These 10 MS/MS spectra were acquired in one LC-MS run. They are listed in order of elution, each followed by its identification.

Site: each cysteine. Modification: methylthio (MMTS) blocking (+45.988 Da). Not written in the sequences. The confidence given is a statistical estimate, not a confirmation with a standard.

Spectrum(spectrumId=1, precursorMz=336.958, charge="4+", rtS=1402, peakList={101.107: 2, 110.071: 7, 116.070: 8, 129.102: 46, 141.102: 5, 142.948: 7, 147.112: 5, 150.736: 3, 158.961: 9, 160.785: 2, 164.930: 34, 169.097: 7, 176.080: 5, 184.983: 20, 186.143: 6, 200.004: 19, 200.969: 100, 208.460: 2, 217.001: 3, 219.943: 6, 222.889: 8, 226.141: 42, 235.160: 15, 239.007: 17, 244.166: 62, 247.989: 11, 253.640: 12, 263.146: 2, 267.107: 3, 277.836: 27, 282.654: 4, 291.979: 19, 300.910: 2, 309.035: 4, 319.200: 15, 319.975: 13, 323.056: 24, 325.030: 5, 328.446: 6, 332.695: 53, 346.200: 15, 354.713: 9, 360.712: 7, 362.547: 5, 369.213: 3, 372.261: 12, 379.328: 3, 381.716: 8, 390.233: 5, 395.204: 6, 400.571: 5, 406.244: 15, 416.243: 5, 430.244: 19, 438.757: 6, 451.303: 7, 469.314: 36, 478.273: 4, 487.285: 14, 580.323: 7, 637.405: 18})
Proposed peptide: KKEHGKPAPKPK
Probability correct: 99%
Cleavages seen: 8 of 11 | Order not shown by the fragments: E3-G5, P7-A8
Fragment annotation:
m/z 101.11: a1
m/z 110.07: imm. H
m/z 129.10: b2^2+
m/z 141.10: int PA-CO
m/z 147.11: y1
m/z 169.10: int PA
m/z 235.16: y4^2+
m/z 244.17: y2
m/z 253.64: b4-NH3^2+
m/z 267.11: int EH
m/z 346.20: b6-NH3^2+
m/z 354.71: b6^2+
m/z 369.21: b3-NH3
m/z 372.26: y3
m/z 395.20: int KEH
m/z 406.24: y11^3+
m/z 430.24: b8-NH3^2+
m/z 438.76: b8^2+
m/z 451.30: y4-H2O
m/z 469.31: y4
m/z 478.27: b9-H2O^2+
m/z 487.29: b9^2+
m/z 580.32: b5
m/z 637.41: y6

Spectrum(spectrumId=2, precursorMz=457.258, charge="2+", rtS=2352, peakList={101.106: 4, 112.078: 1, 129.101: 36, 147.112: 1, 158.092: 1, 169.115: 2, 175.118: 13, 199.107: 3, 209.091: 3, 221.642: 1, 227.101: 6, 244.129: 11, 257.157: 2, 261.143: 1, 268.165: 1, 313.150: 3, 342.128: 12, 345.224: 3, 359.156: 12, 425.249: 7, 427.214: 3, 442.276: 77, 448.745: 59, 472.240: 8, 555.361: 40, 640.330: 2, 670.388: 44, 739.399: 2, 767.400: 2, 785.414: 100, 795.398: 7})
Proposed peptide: KDDLPAVR
Probability correct: 99%
Cleavages seen: 7 of 7 | Protein match: protein disulfide-isomerase (HPBE_LOCUS6202, A0A183FHF8) | Protein positions: 345-352 | Order not shown by the fragments: none
Fragment annotation:
m/z 101.11: a1
m/z 158.09: y1-NH3
m/z 175.12: y1
m/z 221.64: y4^2+
m/z 227.10: b2-NH3
m/z 244.13: b2
m/z 257.16: y2-NH3
m/z 268.17: int PAV
m/z 342.13: b3-NH3
m/z 345.22: y3
m/z 359.16: b3
m/z 425.25: y4-NH3
m/z 442.28: y4
m/z 448.75: parent-NH3^2+
m/z 472.24: b4
m/z 555.36: y5
m/z 640.33: b6
m/z 670.39: y6
m/z 739.40: b7
m/z 767.40: y7-H2O
m/z 785.41: y7

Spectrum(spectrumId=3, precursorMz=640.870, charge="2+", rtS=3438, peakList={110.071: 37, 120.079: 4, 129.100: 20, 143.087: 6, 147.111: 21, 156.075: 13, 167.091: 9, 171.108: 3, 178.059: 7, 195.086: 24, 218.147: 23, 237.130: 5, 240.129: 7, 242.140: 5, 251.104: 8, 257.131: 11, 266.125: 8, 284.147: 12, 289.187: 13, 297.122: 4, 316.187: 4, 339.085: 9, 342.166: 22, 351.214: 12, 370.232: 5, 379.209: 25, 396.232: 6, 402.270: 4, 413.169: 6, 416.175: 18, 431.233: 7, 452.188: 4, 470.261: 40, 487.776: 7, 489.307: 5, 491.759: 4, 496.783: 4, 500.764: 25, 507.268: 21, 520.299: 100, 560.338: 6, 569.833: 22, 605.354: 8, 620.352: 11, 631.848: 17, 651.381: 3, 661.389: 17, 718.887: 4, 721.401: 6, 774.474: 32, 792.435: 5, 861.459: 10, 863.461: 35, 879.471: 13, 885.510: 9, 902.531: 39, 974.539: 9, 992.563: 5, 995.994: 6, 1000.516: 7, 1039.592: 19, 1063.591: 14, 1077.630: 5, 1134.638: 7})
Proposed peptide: AAVHQLTASLAAK
Probability correct: 99%
Cleavages seen: 12 of 12 | Protein match: Dihydropteridine reductase (HPBE_LOCUS19914, A0A3P8C8G3) | Protein positions: 147-159 | Order not shown by the fragments: none
Fragment annotation:
m/z 110.07: imm. H
m/z 147.11: y1
m/z 218.15: y2
m/z 266.13: int HQ
m/z 289.19: y3
m/z 351.21: a4
m/z 379.21: b4
m/z 402.27: y4
m/z 431.23: b9-H2O^2+
m/z 487.78: b10-H2O^2+
m/z 489.31: y5
m/z 496.78: b10^2+
m/z 507.27: b5
m/z 520.30: y10^2+
m/z 560.34: y6
m/z 569.83: y11^2+
m/z 605.35: y12^2+
m/z 620.35: b6
m/z 661.39: y7
m/z 721.40: b7
m/z 774.47: y8
m/z 792.44: b8
m/z 861.46: b9-H2O
m/z 879.47: b9
m/z 885.51: y9-NH3
m/z 902.53: y9
m/z 974.54: b10-H2O
m/z 992.56: b10
m/z 1039.59: y10
m/z 1063.59: b11
m/z 1134.64: b12

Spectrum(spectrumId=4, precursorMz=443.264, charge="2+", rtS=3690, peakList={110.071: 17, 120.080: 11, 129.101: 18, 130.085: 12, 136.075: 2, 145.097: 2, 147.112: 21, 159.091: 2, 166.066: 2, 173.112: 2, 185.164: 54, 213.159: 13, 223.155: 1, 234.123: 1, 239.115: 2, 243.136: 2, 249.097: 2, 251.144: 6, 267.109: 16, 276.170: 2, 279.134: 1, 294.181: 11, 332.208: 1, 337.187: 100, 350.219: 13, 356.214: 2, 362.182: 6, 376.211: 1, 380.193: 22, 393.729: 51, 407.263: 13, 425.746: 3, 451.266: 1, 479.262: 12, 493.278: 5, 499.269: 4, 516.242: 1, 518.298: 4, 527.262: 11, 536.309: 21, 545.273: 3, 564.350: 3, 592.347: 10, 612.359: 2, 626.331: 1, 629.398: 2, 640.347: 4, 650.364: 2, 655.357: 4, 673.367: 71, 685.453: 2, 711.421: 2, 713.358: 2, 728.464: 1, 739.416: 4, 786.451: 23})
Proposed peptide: VLHELFK
Probability correct: 99%
Cleavages seen: 6 of 6 | Protein match: Saposin B-type domain-containing protein (HPBE_LOCUS24235, A0A183GNG6) | Protein positions: 81-87 | Order not shown by the fragments: none
Fragment annotation:
m/z 110.07: imm. H
m/z 120.08: imm. F
m/z 129.10: y1-H2O
m/z 130.09: y1-NH3
m/z 147.11: y1
m/z 185.16: a2
m/z 213.16: b2
m/z 239.12: int HE-CO
m/z 243.14: int EL
m/z 249.10: int HE-H2O
m/z 267.11: int HE
m/z 276.17: y2-H2O
m/z 294.18: y2
m/z 332.21: b3-H2O
m/z 337.19: y5^2+
m/z 350.22: b3
m/z 362.18: int LHE-H2O
m/z 380.19: int LHE
m/z 393.73: y6^2+
m/z 407.26: y3
m/z 451.27: a4
m/z 479.26: b4
m/z 493.28: int LHEL
m/z 518.30: y4-H2O
m/z 527.26: int HELF
m/z 536.31: y4
m/z 564.35: a5
m/z 592.35: b5
m/z 655.36: y5-H2O
m/z 673.37: y5
m/z 711.42: a6
m/z 739.42: b6
m/z 786.45: y6

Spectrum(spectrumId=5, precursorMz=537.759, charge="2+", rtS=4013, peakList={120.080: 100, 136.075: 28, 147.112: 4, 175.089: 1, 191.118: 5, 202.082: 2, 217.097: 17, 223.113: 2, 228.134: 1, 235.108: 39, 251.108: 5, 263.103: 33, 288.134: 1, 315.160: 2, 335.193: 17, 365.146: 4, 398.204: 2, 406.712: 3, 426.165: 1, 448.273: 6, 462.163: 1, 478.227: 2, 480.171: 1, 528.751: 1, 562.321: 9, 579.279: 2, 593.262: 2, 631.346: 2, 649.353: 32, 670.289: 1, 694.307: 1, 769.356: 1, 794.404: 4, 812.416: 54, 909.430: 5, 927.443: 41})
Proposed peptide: FDYSNLTSK
Probability correct: 99%
Cleavages seen: 7 of 8 | Order not shown by the fragments: T7-S8
Fragment annotation:
m/z 120.08: imm. F
m/z 136.08: imm. Y
m/z 147.11: y1
m/z 202.08: int SN
m/z 228.13: int NL
m/z 235.11: a2
m/z 263.10: b2
m/z 335.19: y3
m/z 365.15: int YSN
m/z 406.71: y7^2+
m/z 426.17: b3
m/z 448.27: y4
m/z 478.23: int YSNL
m/z 480.17: int DYSN
m/z 528.75: parent-H2O^2+
m/z 562.32: y5
m/z 631.35: y6-H2O
m/z 649.35: y6
m/z 794.40: y7-H2O
m/z 812.42: y7
m/z 909.43: y8-H2O
m/z 927.44: y8

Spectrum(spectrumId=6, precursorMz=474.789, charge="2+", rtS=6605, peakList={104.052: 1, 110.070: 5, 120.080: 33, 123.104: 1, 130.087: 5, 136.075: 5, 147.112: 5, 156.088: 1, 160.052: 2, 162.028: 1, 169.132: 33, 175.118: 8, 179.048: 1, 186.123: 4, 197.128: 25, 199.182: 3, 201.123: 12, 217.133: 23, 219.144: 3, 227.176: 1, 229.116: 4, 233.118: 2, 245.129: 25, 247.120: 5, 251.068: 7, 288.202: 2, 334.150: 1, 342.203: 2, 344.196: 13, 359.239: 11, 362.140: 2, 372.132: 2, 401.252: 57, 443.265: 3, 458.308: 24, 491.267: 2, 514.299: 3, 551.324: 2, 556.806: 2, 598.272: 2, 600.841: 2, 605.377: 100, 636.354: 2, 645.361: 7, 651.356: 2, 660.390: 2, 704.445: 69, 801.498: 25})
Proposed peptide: FPVFVIAR
Probability correct: 99%
Cleavages seen: 6 of 7 | Protein match: Lipocln_cytosolic_FA-bd_dom domain-containing protein (HPBE_LOCUS26372, A0A183GUK3) | Protein positions: 261-268 | Order not shown by the fragments: I6-A7
Fragment annotation:
m/z 120.08: imm. F
m/z 169.13: int PV-CO
m/z 175.12: y1
m/z 197.13: int PV
m/z 217.13: a2
m/z 245.13: b2
m/z 344.20: b3
m/z 359.24: y3
m/z 401.25: y7^2+
m/z 443.27: int PVFV
m/z 458.31: y4
m/z 491.27: b4
m/z 605.38: y5
m/z 704.45: y6
m/z 801.50: y7

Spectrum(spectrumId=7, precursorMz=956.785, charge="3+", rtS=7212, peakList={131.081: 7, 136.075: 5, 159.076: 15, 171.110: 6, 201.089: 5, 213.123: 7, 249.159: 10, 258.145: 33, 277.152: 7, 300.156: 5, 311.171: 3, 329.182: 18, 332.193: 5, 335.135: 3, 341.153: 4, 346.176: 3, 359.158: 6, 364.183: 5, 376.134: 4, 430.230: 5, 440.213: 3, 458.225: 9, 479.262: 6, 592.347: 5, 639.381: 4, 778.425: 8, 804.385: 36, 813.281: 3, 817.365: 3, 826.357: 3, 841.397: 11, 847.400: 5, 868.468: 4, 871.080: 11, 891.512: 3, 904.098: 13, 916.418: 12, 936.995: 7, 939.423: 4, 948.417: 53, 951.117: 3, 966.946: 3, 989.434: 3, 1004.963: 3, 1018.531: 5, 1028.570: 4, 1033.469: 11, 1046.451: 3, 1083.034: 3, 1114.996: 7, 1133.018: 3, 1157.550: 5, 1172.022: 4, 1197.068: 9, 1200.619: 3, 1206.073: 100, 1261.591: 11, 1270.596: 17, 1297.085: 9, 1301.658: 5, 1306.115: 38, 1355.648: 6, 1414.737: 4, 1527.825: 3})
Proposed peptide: SAVAEPCEYHHALLTGDHIWLFGQK
Probability correct: 90%
Cleavages seen: 18 of 24 | Protein match: LLGL domain-containing protein (HPBE_LOCUS19016, A0A183GAH0) | Protein positions: 12-36 | Order not shown by the fragments: S1-A2, C7-E8, H11-A12, G16-D17, G23-K25
Fragment annotation:
m/z 131.08: a2
m/z 136.08: imm. Y
m/z 159.08: b2
m/z 201.09: int AE
m/z 258.15: b3
m/z 300.16: int VAE
m/z 311.17: b4-H2O
m/z 329.18: b4
m/z 332.19: y3
m/z 430.23: a5
m/z 440.21: b5-H2O
m/z 458.23: b5
m/z 479.26: y4
m/z 592.35: y5
m/z 778.43: y6
m/z 813.28: int PCEYHH
m/z 868.47: y15^2+
m/z 871.08: y22^3+
m/z 891.51: y7
m/z 904.10: y23^3+
m/z 937.00: y16^2+
m/z 951.12: parent-NH3^3+
m/z 989.43: b18^2+
m/z 1018.53: y17^2+
m/z 1028.57: y8
m/z 1157.55: y19^2+
m/z 1197.07: y20-H2O^2+
m/z 1200.62: y10
m/z 1206.07: y20^2+
m/z 1261.59: y21-H2O^2+
m/z 1270.60: y21^2+
m/z 1301.66: y11
m/z 1306.12: y22^2+
m/z 1355.65: y23^2+
m/z 1414.74: y12
m/z 1527.83: y13

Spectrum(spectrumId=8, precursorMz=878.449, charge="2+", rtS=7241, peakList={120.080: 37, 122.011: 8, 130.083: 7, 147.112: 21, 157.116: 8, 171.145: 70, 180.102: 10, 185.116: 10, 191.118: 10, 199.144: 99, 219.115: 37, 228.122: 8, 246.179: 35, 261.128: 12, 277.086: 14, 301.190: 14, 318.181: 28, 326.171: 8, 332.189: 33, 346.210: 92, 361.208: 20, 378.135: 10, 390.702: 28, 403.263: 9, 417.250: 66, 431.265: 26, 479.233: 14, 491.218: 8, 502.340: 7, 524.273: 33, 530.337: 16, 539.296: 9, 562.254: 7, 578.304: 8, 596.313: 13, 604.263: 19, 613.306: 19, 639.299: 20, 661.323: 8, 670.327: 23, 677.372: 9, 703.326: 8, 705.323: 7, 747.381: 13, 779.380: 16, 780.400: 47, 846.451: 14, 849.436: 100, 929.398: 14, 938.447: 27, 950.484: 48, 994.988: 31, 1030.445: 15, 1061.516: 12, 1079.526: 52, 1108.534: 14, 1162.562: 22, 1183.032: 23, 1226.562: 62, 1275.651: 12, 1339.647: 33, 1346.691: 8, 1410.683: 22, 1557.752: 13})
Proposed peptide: VVFALM[+15.9949]ETPLDYDVK
Probability correct: 99%
Cleavages seen: 12 of 14 | Protein match: Annexin (HPBE_LOCUS2782, A0A183F9D9) | Protein positions: 77-91 | Order not shown by the fragments: P9-L10
Fragment annotation:
m/z 120.08: imm. F
m/z 147.11: y1
m/z 191.12: int FA-CO
m/z 199.14: b2
m/z 219.12: int FA
m/z 246.18: y2
m/z 261.13: int LM[+15.9949]
m/z 277.09: int M[+15.9949]E
m/z 318.18: int VFA
m/z 326.17: int PLD
m/z 346.21: b3
m/z 361.21: y3
m/z 378.14: int M[+15.9949]ET
m/z 417.25: b4
m/z 431.27: int VFAL
m/z 479.23: int FALM[+15.9949]
m/z 491.22: int LM[+15.9949]ET
m/z 502.34: a5
m/z 524.27: y4
m/z 530.34: b5
m/z 604.26: int PLDYD
m/z 639.30: y5
m/z 661.32: y11-H2O^2+
m/z 670.33: y11^2+
m/z 677.37: b6
m/z 703.33: int PLDYDV
m/z 747.38: y13-CH4SO^2+
m/z 779.38: y13^2+
m/z 846.45: parent-CH4SO^2+
m/z 849.44: y7
m/z 950.48: y8
m/z 1061.52: y9-H2O
m/z 1079.53: y9
m/z 1162.56: y10-CH4SO
m/z 1226.56: y10
m/z 1275.65: y11-CH4SO
m/z 1339.65: y11
m/z 1346.69: y12-CH4SO
m/z 1410.68: y12
m/z 1557.75: y13

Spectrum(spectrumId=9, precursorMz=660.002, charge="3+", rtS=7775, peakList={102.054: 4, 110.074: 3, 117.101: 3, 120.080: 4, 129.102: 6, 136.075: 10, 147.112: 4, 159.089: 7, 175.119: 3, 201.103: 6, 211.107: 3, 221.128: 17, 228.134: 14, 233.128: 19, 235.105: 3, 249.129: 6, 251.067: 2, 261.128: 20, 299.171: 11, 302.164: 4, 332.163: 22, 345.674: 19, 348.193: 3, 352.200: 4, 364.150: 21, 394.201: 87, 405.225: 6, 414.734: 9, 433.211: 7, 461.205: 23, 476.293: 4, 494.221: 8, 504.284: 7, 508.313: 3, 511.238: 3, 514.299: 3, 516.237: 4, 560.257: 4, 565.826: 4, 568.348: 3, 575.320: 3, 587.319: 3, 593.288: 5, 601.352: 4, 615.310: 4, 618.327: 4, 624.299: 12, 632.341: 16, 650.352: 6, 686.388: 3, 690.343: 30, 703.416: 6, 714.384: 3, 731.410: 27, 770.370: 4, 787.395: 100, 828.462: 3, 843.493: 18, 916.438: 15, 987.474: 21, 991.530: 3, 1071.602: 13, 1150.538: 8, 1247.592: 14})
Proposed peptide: VQAYLGVPYAEPPVGCLR
Probability correct: 99%
Cleavages seen: 13 of 17 | Protein match: Carboxylic ester hydrolase (ACE-1, F6LW93) | Protein positions: 48-65 | Order not shown by the fragments: V1-Q2, Y4-L5, G15-L17
Fragment annotation:
m/z 102.05: imm. E
m/z 136.08: imm. Y
m/z 175.12: y1
m/z 211.11: b2-NH3
m/z 228.13: b2
m/z 235.11: int AY
m/z 299.17: b3
m/z 332.16: int PYA
m/z 345.67: y6^2+
m/z 348.19: int AYL
m/z 364.15: int YAE
m/z 394.20: y7^2+
m/z 461.21: int PYAE
m/z 494.22: y4
m/z 575.32: b5
m/z 593.29: y5
m/z 615.31: b6-NH3
m/z 624.30: y11^2+
m/z 632.34: b6
m/z 690.34: y6
m/z 703.42: a7
m/z 714.38: b7-NH3
m/z 731.41: b7
m/z 770.37: y7-NH3
m/z 787.40: y7
m/z 828.46: b8
m/z 916.44: y8
m/z 987.47: y9
m/z 991.53: b9
m/z 1150.54: y10
m/z 1247.59: y11

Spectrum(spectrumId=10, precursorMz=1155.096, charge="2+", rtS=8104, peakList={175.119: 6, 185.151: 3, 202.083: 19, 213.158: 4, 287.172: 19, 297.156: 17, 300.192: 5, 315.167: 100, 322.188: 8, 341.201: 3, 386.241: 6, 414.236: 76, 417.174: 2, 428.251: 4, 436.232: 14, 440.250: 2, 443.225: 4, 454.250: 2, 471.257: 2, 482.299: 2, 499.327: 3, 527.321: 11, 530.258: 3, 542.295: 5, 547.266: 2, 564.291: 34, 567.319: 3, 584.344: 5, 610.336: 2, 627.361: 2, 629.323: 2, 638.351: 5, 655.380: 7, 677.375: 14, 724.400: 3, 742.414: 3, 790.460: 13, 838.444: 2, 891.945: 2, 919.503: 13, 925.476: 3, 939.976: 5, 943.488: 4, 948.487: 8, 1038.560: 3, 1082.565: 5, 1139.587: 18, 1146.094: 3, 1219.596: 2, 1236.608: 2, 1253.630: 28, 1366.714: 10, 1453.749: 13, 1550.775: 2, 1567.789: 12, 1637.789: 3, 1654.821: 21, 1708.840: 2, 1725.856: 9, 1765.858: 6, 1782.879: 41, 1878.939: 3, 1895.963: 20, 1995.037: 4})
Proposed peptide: NSLVIGASNSINGYELIQNFR
Probability correct: 99%
Cleavages seen: 19 of 20 | Protein match: Carboxylic ester hydrolase (ACE-1, F6LW93) | Protein positions: 540-560 | Order not shown by the fragments: N1-S2
Fragment annotation:
m/z 175.12: y1
m/z 202.08: b2
m/z 287.17: a3
m/z 297.16: b3-H2O
m/z 300.19: int SLV
m/z 315.17: b3
m/z 322.19: y2
m/z 386.24: a4
m/z 414.24: b4
m/z 436.23: y3
m/z 499.33: a5
m/z 527.32: b5
m/z 547.27: y4-NH3
m/z 564.29: y4
m/z 567.32: b6-NH3
m/z 584.34: b6
m/z 638.35: b7-NH3
m/z 655.38: b7
m/z 677.38: y5
m/z 724.40: b8-H2O
m/z 742.41: b8
m/z 790.46: y6
m/z 838.44: b9-H2O
m/z 891.95: y16^2+
m/z 919.50: y7
m/z 925.48: b10-H2O
m/z 939.98: y17-NH3^2+
m/z 943.49: b10
m/z 948.49: y17^2+
m/z 1038.56: b11-H2O
m/z 1082.57: y8
m/z 1139.59: y9
m/z 1146.09: parent-H2O^2+
m/z 1236.61: y10-NH3
m/z 1253.63: y10
m/z 1366.71: y11
m/z 1453.75: y12
m/z 1550.78: y13-NH3
m/z 1567.79: y13
m/z 1637.79: y14-NH3
m/z 1654.82: y14
m/z 1708.84: y15-NH3
m/z 1725.86: y15
m/z 1765.86: y16-NH3
m/z 1782.88: y16
m/z 1878.94: y17-NH3
m/z 1895.96: y17
m/z 1995.04: y18

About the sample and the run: Species: Heligmosomoides polygyrus bakeri. Conditions of this sample: material: excretory-secretory products; time: L4 stage (6 days post infection). The sample was digested using trypsin. Instrument: LTQ Orbitrap Elite.